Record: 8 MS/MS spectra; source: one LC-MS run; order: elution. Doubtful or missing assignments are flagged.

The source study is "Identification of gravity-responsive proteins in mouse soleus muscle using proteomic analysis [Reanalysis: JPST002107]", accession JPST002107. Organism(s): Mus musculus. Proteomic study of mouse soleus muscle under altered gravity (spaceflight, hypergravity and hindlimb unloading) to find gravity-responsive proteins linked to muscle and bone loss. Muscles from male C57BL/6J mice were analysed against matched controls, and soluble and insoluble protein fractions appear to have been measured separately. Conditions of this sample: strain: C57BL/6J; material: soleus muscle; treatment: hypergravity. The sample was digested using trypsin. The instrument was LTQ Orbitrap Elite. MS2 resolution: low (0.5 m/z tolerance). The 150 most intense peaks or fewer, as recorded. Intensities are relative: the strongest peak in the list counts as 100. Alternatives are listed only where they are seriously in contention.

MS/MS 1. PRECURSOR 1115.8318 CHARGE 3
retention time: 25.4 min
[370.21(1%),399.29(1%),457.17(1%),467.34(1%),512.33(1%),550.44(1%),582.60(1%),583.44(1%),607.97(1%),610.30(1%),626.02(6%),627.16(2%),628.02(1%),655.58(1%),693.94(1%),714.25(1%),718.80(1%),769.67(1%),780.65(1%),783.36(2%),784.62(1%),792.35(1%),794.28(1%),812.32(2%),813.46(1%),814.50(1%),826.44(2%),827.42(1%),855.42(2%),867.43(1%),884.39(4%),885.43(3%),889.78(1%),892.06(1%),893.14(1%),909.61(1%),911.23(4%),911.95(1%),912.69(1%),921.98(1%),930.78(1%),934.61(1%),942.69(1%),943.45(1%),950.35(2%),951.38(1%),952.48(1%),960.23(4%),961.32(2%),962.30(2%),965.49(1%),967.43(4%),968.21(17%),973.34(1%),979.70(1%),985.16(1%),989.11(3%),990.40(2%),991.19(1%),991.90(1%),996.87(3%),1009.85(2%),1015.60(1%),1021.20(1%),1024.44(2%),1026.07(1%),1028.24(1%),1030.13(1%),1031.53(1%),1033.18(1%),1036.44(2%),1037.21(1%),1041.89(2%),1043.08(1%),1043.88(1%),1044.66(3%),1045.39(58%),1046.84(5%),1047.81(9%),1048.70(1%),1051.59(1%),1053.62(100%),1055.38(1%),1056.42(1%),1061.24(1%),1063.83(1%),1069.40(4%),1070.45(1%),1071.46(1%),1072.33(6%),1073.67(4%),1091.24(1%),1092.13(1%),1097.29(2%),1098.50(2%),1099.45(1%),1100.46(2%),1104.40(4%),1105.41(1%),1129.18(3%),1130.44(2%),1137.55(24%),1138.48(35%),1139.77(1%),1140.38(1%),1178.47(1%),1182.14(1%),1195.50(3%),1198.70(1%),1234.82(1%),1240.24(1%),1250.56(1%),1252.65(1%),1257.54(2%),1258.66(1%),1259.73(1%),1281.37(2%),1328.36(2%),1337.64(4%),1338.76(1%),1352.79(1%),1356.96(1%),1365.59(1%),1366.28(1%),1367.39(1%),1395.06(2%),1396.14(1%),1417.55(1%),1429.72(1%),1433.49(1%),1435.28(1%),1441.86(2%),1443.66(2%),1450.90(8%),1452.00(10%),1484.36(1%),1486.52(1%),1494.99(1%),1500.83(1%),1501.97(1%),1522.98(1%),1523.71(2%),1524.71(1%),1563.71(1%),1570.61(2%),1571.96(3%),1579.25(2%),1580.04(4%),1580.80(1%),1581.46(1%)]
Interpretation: GMP[+15.9949]GSP[+15.9949]GGP[+15.9949]GNDGKPGP[+15.9949]P[+15.9949]GSQGESGRP[+15.9949]GPPGPSGP[+15.9949]R, 25%; alternatively GM[+15.9949]PGSP[+15.9949]GGP[+15.9949]GNDGKPGP[+15.9949]P[+15.9949]GSQGESGRP[+15.9949]GPP[+15.9949]GPSGPR, 10%
Localization is not certain.
What each peak is for the leading candidate: 626.02 = y13(2+), 950.35 = y10, 951.38 = y10+i, 968.21 = y20(2+), 1045.39 = y22(2+), 1053.62 = y34(3+), 1072.33 = b12, 1137.55 = y24(2+), 1257.54 = b14, 1258.66 = b14+i, 1450.90 = y31(2+)

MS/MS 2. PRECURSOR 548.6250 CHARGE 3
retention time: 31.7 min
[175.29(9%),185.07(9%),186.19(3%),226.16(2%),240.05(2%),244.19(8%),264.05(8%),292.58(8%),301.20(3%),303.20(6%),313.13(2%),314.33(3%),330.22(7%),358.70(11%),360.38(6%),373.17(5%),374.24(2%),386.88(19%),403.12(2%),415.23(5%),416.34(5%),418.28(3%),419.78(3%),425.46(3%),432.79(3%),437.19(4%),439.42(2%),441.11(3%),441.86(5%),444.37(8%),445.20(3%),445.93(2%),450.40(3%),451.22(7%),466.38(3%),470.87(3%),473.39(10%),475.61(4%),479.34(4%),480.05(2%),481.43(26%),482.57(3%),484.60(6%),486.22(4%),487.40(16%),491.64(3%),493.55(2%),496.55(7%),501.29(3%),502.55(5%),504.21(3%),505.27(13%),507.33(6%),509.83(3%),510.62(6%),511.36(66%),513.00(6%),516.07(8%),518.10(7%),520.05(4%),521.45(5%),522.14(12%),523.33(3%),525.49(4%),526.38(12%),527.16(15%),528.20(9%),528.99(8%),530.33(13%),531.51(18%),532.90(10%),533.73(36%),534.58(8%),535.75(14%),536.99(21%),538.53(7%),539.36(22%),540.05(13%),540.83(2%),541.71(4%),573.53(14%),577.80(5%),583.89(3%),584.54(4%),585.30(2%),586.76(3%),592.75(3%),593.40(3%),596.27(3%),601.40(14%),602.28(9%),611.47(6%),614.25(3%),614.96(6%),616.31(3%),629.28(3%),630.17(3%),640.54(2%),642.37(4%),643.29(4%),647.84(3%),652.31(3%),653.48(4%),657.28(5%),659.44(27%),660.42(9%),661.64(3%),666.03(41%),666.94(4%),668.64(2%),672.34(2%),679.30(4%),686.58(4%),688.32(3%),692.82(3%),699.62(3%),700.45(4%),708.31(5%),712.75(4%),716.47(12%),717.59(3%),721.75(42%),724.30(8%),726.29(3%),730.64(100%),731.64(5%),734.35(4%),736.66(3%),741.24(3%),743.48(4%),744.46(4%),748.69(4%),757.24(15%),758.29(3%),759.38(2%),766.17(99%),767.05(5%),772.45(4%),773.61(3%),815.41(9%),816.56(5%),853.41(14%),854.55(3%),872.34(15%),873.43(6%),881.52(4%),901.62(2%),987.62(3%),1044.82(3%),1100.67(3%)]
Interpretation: IAEK[+57.0215]DEEIDQLKR, 30%; alternatively IAEKD[+57.0215]EEIDQLKR, 20%; alternatively IAEKDE[+57.0215]EIDQLKR, 20%
Localization is not certain.
What each peak is for the leading candidate: 175.29 = y1, 185.07 = b2, 303.20 = y2, 386.88 = y6(2+), 416.34 = y3, 444.37 = y10(3+), 481.43 = b4-18 or y11-18(3+), 487.40 = y11(3+), 511.36 = y12(3+), 516.07 = y8(2+), 526.38 = y4-18, 573.53 = y9(2+), 614.25 = b5, 659.44 = y5, 660.42 = y5+i, 666.03 = y10(2+), 730.64 = y11(2+), 766.17 = y12(2+), 772.45 = y6, 773.61 = y6+i, 872.34 = b7, 873.43 = b7+i

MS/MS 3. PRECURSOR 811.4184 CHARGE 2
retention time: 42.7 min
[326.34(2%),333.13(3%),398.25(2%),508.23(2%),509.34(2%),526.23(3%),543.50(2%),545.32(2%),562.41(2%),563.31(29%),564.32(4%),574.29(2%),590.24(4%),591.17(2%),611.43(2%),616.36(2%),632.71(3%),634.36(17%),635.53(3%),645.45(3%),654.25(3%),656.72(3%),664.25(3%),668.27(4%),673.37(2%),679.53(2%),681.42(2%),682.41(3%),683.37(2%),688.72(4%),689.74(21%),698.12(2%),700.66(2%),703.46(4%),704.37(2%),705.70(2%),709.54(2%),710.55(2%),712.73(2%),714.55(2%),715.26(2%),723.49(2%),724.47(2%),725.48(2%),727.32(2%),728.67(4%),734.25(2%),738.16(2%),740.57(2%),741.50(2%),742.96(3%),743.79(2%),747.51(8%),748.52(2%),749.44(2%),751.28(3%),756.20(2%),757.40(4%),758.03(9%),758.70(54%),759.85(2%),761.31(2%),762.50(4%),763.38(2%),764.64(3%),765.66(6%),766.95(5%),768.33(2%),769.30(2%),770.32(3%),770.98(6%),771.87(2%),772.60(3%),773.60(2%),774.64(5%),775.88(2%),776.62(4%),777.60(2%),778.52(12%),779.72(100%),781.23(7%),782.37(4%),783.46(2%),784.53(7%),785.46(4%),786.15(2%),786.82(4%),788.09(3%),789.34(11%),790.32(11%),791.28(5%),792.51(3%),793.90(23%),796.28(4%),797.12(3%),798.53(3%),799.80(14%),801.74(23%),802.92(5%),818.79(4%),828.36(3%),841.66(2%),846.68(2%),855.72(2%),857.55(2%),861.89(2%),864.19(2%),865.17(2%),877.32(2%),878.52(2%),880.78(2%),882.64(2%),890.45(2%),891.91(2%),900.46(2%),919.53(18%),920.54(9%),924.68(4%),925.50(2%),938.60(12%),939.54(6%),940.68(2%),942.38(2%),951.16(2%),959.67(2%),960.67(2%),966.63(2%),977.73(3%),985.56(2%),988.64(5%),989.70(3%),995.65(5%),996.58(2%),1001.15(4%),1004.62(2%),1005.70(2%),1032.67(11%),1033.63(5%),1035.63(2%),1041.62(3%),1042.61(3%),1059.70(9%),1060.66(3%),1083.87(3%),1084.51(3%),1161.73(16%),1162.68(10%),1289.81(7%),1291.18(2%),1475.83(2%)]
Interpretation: [+57.0215]-M[+15.9949]QKEITALAPSTMK, 90%
What each peak is: 333.13 = b2, 545.32 = y5-18, 562.41 = a4, 563.31 = y5, 564.32 = y5+i, 590.24 = b4, 591.17 = b4+i, 616.36 = y6-18, 634.36 = y6, 635.53 = y6+i, 703.46 = b5, 704.37 = b5+i, 747.51 = y7, 748.52 = y7+i, 919.53 = y9, 920.54 = y9+i, 988.64 = b8, 989.70 = b8+i, 1032.67 = y10, 1033.63 = y10+i, 1041.62 = b9-18, 1059.70 = b9, 1060.66 = b9+i, 1161.73 = y11, 1162.68 = y11+i, 1289.81 = y12

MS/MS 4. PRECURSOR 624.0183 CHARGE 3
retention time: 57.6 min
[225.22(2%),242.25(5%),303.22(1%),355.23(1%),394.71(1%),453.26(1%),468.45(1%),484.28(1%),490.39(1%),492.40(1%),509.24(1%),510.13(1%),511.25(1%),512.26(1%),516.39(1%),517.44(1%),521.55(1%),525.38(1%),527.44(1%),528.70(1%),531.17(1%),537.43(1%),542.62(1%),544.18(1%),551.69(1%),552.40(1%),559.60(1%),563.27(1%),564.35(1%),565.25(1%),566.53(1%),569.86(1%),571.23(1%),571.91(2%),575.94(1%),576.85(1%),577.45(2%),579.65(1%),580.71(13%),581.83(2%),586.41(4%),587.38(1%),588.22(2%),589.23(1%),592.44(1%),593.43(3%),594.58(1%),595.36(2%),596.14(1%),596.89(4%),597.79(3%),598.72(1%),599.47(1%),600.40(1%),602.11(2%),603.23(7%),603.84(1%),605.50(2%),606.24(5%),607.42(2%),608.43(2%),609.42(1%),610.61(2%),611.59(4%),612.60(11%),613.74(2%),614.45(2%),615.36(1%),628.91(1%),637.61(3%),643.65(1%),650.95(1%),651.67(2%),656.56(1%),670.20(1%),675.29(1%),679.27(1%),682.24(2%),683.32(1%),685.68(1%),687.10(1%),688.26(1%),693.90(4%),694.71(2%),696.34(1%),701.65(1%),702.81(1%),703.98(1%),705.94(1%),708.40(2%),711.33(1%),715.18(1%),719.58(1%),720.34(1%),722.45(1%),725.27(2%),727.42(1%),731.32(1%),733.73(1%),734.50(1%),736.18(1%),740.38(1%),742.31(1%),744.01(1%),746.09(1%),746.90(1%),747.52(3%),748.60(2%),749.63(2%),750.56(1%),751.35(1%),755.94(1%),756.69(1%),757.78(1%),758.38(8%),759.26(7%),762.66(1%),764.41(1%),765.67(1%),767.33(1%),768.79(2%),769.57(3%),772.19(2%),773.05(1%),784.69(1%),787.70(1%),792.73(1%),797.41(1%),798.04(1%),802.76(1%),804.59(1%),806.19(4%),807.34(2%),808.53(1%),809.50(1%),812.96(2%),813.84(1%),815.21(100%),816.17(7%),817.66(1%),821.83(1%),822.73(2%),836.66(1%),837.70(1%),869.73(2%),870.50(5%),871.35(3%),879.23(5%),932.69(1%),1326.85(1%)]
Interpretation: IQLELNQVK[+57.0215]SEIDRK, 50%; alternatively IQLELNQVKSEID[+57.0215]RK, 15%; alternatively IQLELNQVKSE[+57.0215]IDRK, 5%
Localization is not certain.
What each peak is for the leading candidate: 242.25 = b2, 580.71 = y9(2+), 596.89 = b10-18(2+), 606.24 = b10(2+), 637.61 = y10(2+), 693.90 = y11(2+), 747.52 = y6, 758.38 = y12(2+), 806.19 = y13-18(2+), 815.21 = y13(2+), 879.23 = y14(2+)

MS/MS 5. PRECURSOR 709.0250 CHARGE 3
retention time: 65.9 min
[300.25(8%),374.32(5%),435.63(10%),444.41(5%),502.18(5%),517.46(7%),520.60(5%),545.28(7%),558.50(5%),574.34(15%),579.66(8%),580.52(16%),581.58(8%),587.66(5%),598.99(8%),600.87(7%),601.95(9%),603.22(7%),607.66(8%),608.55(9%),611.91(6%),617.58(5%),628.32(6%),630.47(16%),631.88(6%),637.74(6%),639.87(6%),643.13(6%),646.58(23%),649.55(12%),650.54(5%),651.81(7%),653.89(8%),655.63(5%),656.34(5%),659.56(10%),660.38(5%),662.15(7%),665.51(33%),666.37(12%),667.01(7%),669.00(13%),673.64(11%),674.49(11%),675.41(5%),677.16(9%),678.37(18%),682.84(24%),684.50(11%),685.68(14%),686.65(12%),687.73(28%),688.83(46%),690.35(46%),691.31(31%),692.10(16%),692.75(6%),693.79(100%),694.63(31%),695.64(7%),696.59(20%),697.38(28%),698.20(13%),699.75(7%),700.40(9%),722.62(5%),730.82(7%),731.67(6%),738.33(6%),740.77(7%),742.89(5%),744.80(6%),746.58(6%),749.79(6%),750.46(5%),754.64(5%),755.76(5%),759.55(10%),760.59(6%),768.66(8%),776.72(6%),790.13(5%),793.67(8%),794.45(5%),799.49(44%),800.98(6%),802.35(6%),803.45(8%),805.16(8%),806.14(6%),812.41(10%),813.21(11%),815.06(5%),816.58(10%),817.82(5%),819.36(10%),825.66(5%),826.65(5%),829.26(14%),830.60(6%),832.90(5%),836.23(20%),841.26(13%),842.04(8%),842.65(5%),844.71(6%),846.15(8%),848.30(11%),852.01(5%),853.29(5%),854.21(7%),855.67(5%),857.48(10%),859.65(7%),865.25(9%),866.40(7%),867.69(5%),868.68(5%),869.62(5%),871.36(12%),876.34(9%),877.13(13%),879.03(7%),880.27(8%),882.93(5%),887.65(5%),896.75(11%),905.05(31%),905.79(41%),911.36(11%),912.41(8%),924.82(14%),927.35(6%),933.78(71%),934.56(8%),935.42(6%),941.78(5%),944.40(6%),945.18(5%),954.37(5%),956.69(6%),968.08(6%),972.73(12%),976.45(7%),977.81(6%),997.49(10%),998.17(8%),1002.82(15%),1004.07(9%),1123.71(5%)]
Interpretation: not identified

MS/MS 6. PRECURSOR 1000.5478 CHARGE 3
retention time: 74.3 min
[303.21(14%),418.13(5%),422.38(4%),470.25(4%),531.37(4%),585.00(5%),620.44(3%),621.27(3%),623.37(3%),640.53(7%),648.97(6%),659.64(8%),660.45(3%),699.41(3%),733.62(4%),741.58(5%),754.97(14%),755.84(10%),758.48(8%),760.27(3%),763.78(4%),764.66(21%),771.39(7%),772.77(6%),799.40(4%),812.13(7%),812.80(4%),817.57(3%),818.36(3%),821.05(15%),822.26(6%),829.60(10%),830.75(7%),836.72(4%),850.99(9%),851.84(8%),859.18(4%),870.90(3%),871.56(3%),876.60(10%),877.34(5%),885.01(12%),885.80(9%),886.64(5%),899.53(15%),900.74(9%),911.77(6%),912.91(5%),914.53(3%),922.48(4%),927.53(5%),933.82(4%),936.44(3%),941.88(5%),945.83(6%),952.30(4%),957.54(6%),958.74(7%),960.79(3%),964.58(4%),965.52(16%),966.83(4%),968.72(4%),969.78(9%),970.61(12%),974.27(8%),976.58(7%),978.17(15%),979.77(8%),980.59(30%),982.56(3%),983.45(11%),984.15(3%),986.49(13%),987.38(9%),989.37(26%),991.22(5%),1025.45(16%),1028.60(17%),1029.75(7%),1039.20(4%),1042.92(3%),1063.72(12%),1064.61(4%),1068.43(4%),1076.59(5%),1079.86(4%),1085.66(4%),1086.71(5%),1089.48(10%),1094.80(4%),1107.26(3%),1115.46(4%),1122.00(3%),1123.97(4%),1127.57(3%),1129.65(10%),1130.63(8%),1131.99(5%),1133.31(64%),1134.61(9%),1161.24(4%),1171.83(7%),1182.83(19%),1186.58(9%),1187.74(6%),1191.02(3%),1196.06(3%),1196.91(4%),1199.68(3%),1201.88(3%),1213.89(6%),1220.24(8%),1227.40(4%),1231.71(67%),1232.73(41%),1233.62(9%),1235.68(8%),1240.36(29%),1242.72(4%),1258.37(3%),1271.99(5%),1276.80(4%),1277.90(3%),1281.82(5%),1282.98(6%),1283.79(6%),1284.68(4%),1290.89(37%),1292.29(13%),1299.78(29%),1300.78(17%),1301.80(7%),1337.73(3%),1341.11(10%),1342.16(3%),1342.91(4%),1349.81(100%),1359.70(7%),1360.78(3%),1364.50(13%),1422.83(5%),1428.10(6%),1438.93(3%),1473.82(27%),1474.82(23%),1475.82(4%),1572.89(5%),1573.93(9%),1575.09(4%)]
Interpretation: RLTVTSLQETGLKVNQPASFAVQLN[+0.9840]GAR, 70%; alternatively RLTVTSLQETGLKVNQPASFAVQ[+0.9840]LNGAR, 30%
Localization is not certain.
What each peak is for the leading candidate: 303.21 = y3, 470.25 = b4, 531.37 = y5, 754.97 = b14-18(2+), 758.48 = y7, 821.05 = b15(2+), 829.60 = y8, 830.75 = y8+i, 850.99 = y16(2+), 885.01 = b16(2+), 899.53 = b8, 976.58 = y9, 986.49 = y19(2+), 1028.60 = b9, 1029.75 = b9+i, 1063.72 = y10, 1064.61 = y10+i, 1129.65 = b10, 1130.63 = b10+i, 1134.61 = y11, 1186.58 = b11, 1187.74 = b11+i, 1231.71 = y12, 1232.73 = y12+i, 1299.78 = b12, 1300.78 = b12+i, 1359.70 = y13, 1360.78 = y13+i, 1473.82 = y14, 1474.82 = y14+i, 1572.89 = y15

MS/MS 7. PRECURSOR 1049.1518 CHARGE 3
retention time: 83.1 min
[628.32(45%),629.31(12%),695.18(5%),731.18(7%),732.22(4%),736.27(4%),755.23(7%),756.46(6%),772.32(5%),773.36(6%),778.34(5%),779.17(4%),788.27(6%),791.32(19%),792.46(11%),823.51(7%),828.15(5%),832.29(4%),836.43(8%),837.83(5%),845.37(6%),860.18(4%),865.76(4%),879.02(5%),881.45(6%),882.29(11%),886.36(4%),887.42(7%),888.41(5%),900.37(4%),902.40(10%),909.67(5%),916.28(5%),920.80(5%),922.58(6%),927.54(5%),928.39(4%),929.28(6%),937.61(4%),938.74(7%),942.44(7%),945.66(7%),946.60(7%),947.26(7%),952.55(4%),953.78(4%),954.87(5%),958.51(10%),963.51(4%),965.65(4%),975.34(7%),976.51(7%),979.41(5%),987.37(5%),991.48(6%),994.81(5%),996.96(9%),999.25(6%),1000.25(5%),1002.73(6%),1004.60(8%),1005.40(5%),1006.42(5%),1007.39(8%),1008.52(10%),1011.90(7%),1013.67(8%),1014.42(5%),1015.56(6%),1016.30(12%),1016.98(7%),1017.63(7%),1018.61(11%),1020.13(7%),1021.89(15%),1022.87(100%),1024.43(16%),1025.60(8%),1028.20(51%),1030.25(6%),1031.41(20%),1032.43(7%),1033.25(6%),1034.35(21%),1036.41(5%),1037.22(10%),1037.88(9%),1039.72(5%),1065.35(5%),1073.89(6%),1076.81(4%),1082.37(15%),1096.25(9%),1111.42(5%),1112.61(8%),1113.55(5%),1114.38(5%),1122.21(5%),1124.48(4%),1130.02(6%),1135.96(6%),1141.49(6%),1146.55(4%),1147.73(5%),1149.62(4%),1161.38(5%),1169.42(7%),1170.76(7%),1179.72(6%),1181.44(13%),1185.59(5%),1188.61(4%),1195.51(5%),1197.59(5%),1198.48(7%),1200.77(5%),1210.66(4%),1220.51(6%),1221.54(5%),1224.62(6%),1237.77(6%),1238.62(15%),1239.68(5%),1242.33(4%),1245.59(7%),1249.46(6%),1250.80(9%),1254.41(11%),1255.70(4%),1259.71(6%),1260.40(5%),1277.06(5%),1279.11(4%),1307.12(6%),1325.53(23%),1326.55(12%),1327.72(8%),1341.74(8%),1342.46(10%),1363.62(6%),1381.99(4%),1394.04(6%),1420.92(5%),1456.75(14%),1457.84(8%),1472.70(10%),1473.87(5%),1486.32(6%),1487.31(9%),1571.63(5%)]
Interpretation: C[+57.0215]DIDIRKDLYAN[-17.0265]NVM[+15.9949]SGGTTMYPGIADR, 65%
What each peak is: 628.32 = y6, 629.31 = y6+i, 791.32 = y7, 792.46 = y7+i, 1016.30 = b8, 1112.61 = b20(2+), 1124.48 = y10, 1181.44 = y11, 1238.62 = y12, 1239.68 = y12+i, 1325.53 = y13, 1326.55 = y13+i, 1363.62 = b11, 1472.70 = y14, 1473.87 = y14+i, 1571.63 = y15

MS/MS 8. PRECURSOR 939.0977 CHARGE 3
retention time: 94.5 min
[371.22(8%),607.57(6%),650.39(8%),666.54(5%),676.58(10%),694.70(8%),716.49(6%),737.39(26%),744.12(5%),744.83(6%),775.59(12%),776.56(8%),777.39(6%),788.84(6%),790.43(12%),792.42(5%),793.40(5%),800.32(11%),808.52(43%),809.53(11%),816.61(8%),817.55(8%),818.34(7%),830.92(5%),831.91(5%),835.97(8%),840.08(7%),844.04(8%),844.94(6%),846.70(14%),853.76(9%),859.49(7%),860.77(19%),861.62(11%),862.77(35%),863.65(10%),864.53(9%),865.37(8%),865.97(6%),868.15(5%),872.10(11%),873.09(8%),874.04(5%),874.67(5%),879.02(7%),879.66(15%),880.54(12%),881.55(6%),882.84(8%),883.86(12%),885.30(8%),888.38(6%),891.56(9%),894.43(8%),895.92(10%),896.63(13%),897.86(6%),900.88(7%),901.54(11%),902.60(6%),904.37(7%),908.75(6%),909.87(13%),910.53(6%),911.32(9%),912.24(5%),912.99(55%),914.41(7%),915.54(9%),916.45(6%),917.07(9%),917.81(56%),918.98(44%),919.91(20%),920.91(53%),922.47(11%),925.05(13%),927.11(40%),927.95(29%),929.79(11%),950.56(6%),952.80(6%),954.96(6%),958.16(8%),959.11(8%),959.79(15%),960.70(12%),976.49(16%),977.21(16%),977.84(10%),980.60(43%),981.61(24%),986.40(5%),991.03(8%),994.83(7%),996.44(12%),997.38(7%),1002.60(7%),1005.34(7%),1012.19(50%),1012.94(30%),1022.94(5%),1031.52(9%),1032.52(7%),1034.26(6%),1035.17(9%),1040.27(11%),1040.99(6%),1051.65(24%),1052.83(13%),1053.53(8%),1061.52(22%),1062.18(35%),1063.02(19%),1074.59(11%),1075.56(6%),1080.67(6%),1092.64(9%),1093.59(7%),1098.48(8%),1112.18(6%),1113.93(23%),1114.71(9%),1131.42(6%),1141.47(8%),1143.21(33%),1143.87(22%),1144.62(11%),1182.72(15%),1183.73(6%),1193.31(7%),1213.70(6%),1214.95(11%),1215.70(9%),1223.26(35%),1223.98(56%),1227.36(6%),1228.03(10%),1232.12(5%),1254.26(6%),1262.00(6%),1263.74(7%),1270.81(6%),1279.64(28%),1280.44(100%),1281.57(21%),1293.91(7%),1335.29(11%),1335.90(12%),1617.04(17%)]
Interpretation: EKLC[+57.0215]YVALDFENEMATAASSSSLEK, carrying a sodium ion in place of a proton (+21.982 Da) at an undetermined site, 90%
What each peak is: 650.39 = y6, 737.39 = y7, 790.43 = y8-18, 793.40 = b6, 808.52 = y8, 809.53 = y8+i, 817.55 = b13(2+), 879.66 = y9, 976.49 = y18(2+), 980.60 = y10, 981.61 = y10+i, 1012.19 = y19(2+), 1040.27 = b18(2+), 1051.65 = y11, 1052.83 = y11+i, 1061.52 = y20(2+), 1074.59 = b19-18(2+), 1143.21 = y21(2+), 1182.72 = y12, 1183.73 = y12+i, 1223.26 = y22(2+), 1279.64 = y23(2+)